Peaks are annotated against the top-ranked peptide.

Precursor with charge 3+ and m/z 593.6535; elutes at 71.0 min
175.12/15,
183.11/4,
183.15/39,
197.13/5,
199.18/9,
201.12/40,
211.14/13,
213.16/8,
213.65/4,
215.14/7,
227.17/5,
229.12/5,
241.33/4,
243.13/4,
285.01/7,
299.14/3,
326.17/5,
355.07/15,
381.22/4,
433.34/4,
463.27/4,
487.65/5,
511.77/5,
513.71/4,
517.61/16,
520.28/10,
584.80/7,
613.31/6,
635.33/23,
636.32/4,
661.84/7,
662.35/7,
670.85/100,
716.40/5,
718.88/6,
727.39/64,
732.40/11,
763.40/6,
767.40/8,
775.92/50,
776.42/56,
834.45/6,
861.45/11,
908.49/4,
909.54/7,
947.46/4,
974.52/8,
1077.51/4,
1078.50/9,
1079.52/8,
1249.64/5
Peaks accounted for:
* 175.12 = y1 +R
* 463.27 = y8++
* 520.28 = y9++ +N
* 584.80 = y10++ +E
* 635.33 = y11++ +T
* 670.85 = y12++ +A
* 727.39 = y13++ +L
* 775.92 = y14++ +P
* 517.61 = y14+++
* 229.12 = b2 +DL
* 326.17 = b3 +P
* 908.49 = y8-NH3
* 511.77 = y9-NH3++
* 661.84 = y12-H2O++
* 718.88 = y13-NH3++
* 767.40 = y14-NH3++
* 201.12 = a2
* 183.15 = internal-LP-CO
* 211.14 = internal-LP
* 662.35 = y12-H2O++ M+1
* 776.42 = y14++ M+1
First choice: DLPLATENPRAPEVTR, probability 99%
Mods: none
Molecular formula: C76H127N23O26
Calculated mass: 1777.9323 Da
Mass error: +3.6 ppm
Share of listed intensity explained: 72%
Order not fixed by the main ion series: D1-L2, P9-T15

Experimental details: The analysed material came from Mus musculus. The peptides result from digestion with trypsin. Data were collected with HCD fragmentation on Orbitrap Exploris 480.